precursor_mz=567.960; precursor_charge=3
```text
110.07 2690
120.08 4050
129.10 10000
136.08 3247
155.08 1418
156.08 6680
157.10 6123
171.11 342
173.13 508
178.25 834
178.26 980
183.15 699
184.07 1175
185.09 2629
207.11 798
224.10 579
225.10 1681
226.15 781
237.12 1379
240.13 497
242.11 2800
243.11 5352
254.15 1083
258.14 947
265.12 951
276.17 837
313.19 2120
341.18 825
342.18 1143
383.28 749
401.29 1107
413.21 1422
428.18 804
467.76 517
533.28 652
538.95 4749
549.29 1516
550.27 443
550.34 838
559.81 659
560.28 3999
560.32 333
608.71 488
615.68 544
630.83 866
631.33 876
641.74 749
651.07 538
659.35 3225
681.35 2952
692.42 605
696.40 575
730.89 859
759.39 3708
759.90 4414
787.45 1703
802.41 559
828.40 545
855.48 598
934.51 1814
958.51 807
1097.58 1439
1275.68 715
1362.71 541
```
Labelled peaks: [(156.08, "y1 +H"), (243.11, "y2 +S"), (342.18, "y3 +V"), (413.21, "y4 +A"), (207.11, "y4^2+"), (560.28, "y5 +F"), (659.35, "y6 +V"), (787.45, "y7 +K"), (934.51, "y8 +F"), (467.76, "y8^2+"), (1097.58, "y9 +Y"), (549.29, "y9^2+"), (630.83, "y10^2+ +Y"), (681.35, "y11^2+ +T"), (730.89, "y12^2+ +V"), (759.39, "y13^2+ +G"), (538.95, "y14^3+ +P"), (185.09, "b2 +SP"), (242.11, "b3 +G"), (341.18, "b4 +V"), (225.10, "y2-H2O"), (224.10, "b3-H2O"), (157.10, "a2"), (313.19, "a4"), (155.08, "PG internal"), (171.11, "AV internal"), (237.12, "TY-CO internal"), (240.13, "GVT-H2O internal"), (254.15, "PGV internal"), (258.14, "GVT internal"), (265.12, "TY internal"), (276.17, "FK internal"), (428.18, "TYY internal"), (110.07, "Imm-H"), (120.08, "Imm-F"), (136.08, "Imm-Y"), (631.33, "y10^2+ M+1"), (759.90, "y13^2+ M+1")]
Possible identities:
- SPGVTYYFKVFAVSH (99%)
Mods: none
Chemical formula: C83H116N18O21
Backbone bonds with an ion: 14 of 14
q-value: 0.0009
Precursor neutral mass: 1700.858 Da

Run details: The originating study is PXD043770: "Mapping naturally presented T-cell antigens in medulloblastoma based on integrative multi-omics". Origin (species): Homo sapiens. Digestion protocol: none (no protease). Recorded with HCD fragmentation (instrument: Orbitrap Fusion Lumos).